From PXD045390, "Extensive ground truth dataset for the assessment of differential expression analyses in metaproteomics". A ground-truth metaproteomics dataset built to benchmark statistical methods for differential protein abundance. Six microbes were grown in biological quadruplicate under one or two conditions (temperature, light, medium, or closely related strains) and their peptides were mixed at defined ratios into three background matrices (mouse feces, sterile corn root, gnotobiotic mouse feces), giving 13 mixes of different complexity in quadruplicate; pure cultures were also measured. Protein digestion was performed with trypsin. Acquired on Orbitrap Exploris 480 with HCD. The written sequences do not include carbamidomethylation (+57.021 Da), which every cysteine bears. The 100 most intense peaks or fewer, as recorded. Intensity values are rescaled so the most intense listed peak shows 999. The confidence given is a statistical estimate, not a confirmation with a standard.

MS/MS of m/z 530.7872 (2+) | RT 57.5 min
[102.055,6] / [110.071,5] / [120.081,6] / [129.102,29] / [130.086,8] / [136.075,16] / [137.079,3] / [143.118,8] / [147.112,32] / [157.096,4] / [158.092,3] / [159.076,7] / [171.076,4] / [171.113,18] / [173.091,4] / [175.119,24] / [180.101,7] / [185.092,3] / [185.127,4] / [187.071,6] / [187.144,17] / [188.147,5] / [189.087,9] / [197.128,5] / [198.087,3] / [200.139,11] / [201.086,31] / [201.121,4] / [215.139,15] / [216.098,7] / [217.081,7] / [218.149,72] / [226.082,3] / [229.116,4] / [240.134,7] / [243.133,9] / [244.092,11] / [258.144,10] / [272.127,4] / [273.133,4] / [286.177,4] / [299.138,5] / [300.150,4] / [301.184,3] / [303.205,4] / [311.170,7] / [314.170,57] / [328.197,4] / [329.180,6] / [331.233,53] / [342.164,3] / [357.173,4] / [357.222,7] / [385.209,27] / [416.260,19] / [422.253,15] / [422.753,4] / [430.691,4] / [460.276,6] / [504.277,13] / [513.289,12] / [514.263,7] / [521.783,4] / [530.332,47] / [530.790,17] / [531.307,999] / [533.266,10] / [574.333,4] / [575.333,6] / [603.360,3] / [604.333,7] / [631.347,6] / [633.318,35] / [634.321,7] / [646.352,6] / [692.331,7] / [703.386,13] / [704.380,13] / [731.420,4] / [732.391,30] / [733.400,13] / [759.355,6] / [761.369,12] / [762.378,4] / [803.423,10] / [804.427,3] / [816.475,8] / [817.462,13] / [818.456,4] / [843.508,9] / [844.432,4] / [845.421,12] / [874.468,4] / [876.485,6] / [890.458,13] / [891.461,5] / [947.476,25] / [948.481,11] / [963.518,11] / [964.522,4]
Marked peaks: 175.119 -> y1 +R | 504.277 -> y4 +SLE | 633.318 -> y5 +E | 732.391 -> y6 +V | 803.423 -> y7 +A | 890.458 -> y8 +S | 947.476 -> y9 +G | 171.113 -> b2 +LG | 258.144 -> b3 +S | 329.180 -> b4 +A | 158.092 -> y1-NH3 | 240.134 -> b3-H2O | 311.170 -> b4-H2O | 143.118 -> a2 | 301.184 -> a4 | 521.783 -> parent-H2O^2+ | 198.087 -> int GSA-H2O | 216.098 -> int GSA | 102.055 -> imm E | 634.321 -> y5 iso1 | 733.400 -> y6 iso1 | 804.427 -> y7 iso1 | 891.461 -> y8 iso1 | 948.481 -> y9 iso1
Interpretation: LGSAVESLER (very high)
Modifications: none; Chemical formula: C44H77N13O17; Calculated monoisotopic mass: 1059.5560 Da; Precursor error: +3.6 ppm; Observed mass: 1059.560 Da